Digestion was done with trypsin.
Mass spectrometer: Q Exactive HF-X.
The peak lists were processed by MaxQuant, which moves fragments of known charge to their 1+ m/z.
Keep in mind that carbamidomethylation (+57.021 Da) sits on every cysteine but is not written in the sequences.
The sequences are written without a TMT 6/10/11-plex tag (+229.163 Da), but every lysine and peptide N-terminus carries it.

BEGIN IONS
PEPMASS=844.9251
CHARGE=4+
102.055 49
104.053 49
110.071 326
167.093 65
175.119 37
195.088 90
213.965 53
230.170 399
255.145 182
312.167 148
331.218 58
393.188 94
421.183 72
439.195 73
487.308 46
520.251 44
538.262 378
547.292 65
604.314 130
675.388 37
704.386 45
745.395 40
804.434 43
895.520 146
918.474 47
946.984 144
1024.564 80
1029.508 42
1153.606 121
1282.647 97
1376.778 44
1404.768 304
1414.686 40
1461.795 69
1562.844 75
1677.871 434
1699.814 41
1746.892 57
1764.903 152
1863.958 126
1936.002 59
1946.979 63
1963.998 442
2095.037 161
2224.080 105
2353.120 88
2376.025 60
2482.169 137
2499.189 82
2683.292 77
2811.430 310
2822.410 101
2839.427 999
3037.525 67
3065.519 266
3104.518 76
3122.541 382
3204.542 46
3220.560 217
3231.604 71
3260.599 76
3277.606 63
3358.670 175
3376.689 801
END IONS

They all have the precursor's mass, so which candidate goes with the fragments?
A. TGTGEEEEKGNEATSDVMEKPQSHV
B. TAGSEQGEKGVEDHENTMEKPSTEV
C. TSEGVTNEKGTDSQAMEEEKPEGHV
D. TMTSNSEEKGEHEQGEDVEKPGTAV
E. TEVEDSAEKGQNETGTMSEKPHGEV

TSEGVTNEKGTDSQAMEEEKPEGHV, listed as C. Ion types: b and y; matched: 3 for A, 2 for B, 27 for C, 1 for D and 8 for E.

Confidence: high
Annotated peaks:
- 102.055: immonium E
- 104.053: immonium M
- 110.071: immonium H
- 167.093: internal-GH-CO
- 195.088: internal-GH
- 230.170: cleaved tag
- 255.145: y2
- 312.167: y3
- 331.218: b1
- 421.183: internal-PEGH
- 487.308: internal-EK
- 520.251: y5-H2O
- 538.262: y5
- 547.292: b3
- 604.314: b4
- 745.395: internal-EEEK
- 804.434: b6
- 895.520: y6
- 918.474: b7
- 946.984: b14 2+
- 1024.564: y7
- 1029.508: b8-H2O
- 1153.606: y8
- 1282.647: y9
- 1376.778: a9
- 1404.768: b9
- 1461.795: b10
- 1562.844: b11
- 1677.871: b12
- 1699.814: y13
- 1746.892: b13-H2O
- 1764.903: b13
- 1936.002: a15
- 1946.979: b15-NH3
- 1963.998: b15
- 2095.037: b16
- 2224.080: b17
- 2353.120: b18
- 2482.169: b19
- 2811.430: a20
- 2822.410: b20-NH3
- 2839.427: b20
- 3037.525: a22
- 3065.519: b22
- 3104.518: b23-H2O
- 3122.541: b23
- 3376.689: parent